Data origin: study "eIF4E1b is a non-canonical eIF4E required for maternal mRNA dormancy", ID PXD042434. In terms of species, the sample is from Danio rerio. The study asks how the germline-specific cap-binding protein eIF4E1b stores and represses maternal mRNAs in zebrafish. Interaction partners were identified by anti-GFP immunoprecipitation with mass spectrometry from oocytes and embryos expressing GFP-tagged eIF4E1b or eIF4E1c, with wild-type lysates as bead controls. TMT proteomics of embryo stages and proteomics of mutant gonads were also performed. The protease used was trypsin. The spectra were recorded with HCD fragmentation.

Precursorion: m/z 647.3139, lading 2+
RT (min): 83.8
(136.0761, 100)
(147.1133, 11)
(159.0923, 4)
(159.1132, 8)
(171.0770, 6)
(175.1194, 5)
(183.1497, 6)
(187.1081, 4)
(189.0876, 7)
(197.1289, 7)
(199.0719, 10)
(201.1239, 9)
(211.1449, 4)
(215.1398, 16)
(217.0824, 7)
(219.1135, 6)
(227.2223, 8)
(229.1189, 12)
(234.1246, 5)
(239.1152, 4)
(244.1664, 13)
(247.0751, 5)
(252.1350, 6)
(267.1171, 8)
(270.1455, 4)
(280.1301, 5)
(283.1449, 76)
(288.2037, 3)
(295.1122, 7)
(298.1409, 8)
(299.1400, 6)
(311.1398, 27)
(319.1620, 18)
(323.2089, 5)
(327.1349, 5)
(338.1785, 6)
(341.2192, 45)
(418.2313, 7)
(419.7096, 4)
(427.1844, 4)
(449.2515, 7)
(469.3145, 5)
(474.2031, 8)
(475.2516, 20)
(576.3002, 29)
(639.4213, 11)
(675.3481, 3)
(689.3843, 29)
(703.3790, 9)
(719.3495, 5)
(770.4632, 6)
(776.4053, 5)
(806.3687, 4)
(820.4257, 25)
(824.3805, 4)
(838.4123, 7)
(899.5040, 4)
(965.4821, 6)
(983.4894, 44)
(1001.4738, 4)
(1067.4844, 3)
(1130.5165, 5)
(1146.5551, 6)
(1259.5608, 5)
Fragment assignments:
| m/z | ion |
|---|---|
| 147.11 | y(1) +K |
| 319.16 | y(3) +GD |
| 418.23 | y(4) +V |
| 475.25 | y(5) +G |
| 576.30 | y(6) +T |
| 689.38 | y(7) +L |
| 820.43 | y(8) +M |
| 983.49 | y(9) +Y |
| 1146.56 | y(10) +Y |
| 311.14 | b(2) +FY |
| 474.20 | b(3) +Y |
| 965.48 | y(9)-H2O |
| 283.14 | a(2) |
| 197.13 | int(LT-H2O) |
| 215.14 | int(LT) |
| 267.12 | int(YM-CO) |
| 295.11 | int(YM) |
| 299.14 | int(YY-CO) |
| 327.13 | int(YY) |
| 136.08 | immonium Y |
Peptide call: FYYMLTGVGDK
Confidence in the match: firm
Mods: none | Precursor error: +1.7 ppm | Matched intensity: 60% | Source protein: Myosin-9 isoform X1 (myh9b, A0AC58J082) | Position in protein: 282-292 | Measured neutral mass: 1292.613 Da | Termini: one end was not made by the enzyme